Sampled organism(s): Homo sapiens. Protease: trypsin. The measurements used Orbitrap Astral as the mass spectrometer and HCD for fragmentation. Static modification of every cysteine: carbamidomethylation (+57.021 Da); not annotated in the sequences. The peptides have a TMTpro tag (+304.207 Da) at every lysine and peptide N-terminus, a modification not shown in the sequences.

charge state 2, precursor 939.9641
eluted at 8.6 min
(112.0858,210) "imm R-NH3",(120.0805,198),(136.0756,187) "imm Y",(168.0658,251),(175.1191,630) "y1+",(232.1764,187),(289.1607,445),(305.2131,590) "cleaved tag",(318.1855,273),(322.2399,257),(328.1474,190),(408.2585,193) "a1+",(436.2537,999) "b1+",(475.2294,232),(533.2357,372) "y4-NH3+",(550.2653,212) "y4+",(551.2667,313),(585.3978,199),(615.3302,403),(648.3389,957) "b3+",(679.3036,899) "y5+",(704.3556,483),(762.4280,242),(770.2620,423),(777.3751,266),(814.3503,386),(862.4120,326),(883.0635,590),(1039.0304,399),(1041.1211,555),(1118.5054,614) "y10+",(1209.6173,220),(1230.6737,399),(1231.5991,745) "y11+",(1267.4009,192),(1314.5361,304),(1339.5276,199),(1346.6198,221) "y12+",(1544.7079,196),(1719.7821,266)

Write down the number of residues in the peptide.
The peptide is 14 residues long.

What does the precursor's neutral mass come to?
Applying (m/z − 1.00728) × 2 yields 1877.914 Da.

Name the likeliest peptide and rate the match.
MPDLPGAVDEPYDR
ID confidence: almost certain
Lower-ranked matches: none